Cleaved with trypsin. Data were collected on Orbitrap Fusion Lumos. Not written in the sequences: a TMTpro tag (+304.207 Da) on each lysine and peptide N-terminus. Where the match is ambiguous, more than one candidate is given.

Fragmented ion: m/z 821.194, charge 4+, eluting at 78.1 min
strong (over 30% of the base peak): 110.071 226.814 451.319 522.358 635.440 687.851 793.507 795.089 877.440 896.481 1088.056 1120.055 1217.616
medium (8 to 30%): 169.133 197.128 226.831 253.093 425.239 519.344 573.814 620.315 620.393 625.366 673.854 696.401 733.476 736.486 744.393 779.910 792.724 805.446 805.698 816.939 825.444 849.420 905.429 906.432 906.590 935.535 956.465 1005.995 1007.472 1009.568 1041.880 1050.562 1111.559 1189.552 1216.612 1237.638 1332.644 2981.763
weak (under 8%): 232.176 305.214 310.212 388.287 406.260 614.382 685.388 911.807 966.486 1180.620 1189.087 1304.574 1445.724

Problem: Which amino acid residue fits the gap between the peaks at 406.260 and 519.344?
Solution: The gap equals 113.084 and corresponds to leucine or isoleucine (L/I), which has a residue mass of 113.084.

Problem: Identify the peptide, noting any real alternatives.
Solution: TLTISDN(deam)GVGM(ox)TRDEVIDHLGTIAK, probability 0.98

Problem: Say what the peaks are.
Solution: 110.071 (imm H) | 253.093 (int(DH)) | 305.214 (whole tag) | 406.260 (b1) | 451.319 (y1) | 519.344 (b2) | 522.358 (y2) | 620.393 (b3) | 635.440 (y3) | 733.476 (b4) | 736.486 (y4) | 792.724 (b19+++) | 793.507 (y5) | 816.939 (precursor-NH3++++) | 849.420 (b21+++) | 906.590 (y6) | 935.535 (b6) | 956.465 (b15++) | 1005.995 (b16++) | 1050.562 (b7) | 1120.055 (b18++)

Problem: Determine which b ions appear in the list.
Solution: b1, b2, b3, b4, b6, b7, b15, b16, b18, b19 and b21.

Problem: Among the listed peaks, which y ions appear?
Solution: y1, y2, y3, y4, y5 and y6.

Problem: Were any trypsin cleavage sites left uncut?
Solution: It contains 1, located after R13.

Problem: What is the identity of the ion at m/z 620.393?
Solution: mz=620.393; ion=b3; description=the first 3 residues (TLT), charge 1+